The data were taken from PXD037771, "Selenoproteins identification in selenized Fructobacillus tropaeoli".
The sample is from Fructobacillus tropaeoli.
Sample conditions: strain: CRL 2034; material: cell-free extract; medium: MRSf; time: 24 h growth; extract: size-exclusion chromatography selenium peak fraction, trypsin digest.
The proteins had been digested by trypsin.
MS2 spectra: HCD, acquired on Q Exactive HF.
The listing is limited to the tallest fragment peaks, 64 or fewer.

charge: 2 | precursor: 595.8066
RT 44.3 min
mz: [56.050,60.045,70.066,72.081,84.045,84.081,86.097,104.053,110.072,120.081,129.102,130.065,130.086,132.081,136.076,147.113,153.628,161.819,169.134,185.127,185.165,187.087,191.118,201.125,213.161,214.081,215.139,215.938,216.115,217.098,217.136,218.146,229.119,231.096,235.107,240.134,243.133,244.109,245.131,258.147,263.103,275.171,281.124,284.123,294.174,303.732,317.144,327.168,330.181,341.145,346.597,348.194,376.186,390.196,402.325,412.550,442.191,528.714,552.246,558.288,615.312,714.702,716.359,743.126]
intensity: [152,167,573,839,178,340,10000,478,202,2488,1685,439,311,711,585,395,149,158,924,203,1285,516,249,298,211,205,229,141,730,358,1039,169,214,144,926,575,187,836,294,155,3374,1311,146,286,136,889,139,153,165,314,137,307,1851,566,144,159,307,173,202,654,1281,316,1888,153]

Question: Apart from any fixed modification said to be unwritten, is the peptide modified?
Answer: None to report.

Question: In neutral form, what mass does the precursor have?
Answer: 1189.599 Da, the result of (m/z minus 1.00728) times 2.

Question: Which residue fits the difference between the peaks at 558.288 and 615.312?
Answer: A residue mass of 57.021, that of glycine (G), matches the observed gap of 57.024.

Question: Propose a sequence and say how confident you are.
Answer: FDLVTGPADGAK, 0.99

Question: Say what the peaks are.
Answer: immonium P (70.066), immonium V (72.081), immonium K-NH3 (84.081), immonium L/I (86.097), immonium F (120.081), y1-H2O (129.102), y1-NH3 (130.086), y1 (147.113), int LV-CO (185.165), y2-NH3 (201.125), int LV (213.161), y2 (218.146), int DL (229.119), a2 (235.107), y3-NH3 (258.147), b2 (263.103), y3 (275.171), int PAD (284.123), int TGPA (327.168), int GPAD (341.145), a3 (348.194), b3 (376.186), y4 (390.196), y6 (558.288), y7 (615.312), y8 (716.359)

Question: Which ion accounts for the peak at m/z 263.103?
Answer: The peak at m/z 263.103 belongs to b2, i.e. the first 2 residues (FD), charge 1+.

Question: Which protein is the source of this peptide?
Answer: GTP-binding protein YqeH (FTRO_0060290, A0A3F3HGW9), residues 293 to 304.

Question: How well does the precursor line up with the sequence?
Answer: Referenced to the computed m/z of 595.8062, the error is +0.6 ppm.